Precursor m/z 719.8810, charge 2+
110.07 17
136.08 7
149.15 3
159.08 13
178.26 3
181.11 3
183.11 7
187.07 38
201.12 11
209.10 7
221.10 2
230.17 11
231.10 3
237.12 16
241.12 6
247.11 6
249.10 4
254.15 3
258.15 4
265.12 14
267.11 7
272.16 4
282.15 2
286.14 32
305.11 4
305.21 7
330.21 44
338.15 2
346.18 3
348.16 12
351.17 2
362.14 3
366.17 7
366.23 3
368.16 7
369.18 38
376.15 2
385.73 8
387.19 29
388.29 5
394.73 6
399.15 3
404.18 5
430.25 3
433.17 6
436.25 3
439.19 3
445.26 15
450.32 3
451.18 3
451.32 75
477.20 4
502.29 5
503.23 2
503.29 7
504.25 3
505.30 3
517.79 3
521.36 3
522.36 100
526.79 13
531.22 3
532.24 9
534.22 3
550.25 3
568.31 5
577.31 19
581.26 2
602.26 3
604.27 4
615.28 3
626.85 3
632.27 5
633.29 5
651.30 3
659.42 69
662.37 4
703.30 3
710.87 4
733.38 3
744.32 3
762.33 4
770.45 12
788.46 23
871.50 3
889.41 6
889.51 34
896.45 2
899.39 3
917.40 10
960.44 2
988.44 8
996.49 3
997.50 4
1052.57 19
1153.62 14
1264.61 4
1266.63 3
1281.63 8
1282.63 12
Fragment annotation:
y2: 522.36
y1: 451.32
y3: 659.42
b4-H2O: 369.18
b2: 187.07
y5: 889.51
b3: 286.14
b4: 387.19
y4: 788.46
y6: 1052.57
y7 2+: 577.31
imm. H: 110.07
int. TY-CO: 237.12
y5 2+: 445.26
int. TY: 265.12
y7: 1153.62
y6 2+: 526.79
a2: 159.08
int. TYT-H2O: 348.16
y4-H2O: 770.45
int. VT: 201.12
b8: 917.40
b5-H2O: 532.24
b9: 988.44
int. HA: 209.10
imm. Y: 136.08
int. TEH: 368.16
int. VT-H2O: 183.11
int. TYT: 366.17
whole tag: 305.21
int. EH: 267.11
a8: 889.41
int. TY-H2O: 247.11
b6-H2O: 633.29
y7-H2O 2+: 568.31
b7-H2O: 762.33
p-H2O 2+: 710.87
y9 2+: 662.37
int. EH-H2O: 249.10
a3: 258.15
int. AVT: 272.16
b6: 651.30
y8 2+: 626.85
int. YTEH: 531.22
y5-H2O 2+: 436.25
y6-H2O 2+: 517.79
int. AVT-H2O: 254.15
int. TE: 231.10
b5: 550.25
int. TEHA: 439.19
y5-H2O: 871.50
int. HA-CO: 181.11
b8-H2O: 899.39
int. EHA: 338.15
a9: 960.44
Interpretation: DAVTYTEHAK[TMTpro]
Estimated confidence: 99%
Mods: a TMTpro tag on K10; Elemental formula: C57[13C]7H100N14[15N]2O21; Error: +3.5 ppm; Bonds covered: 9 of 9; Measured neutral mass: 1437.747 Da

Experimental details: Sampled organism(s): Mus musculus. Conditions of this sample: material: heart. Enzyme: trypsin. Note that the data were acquired on Orbitrap Fusion Lumos with HCD fragmentation.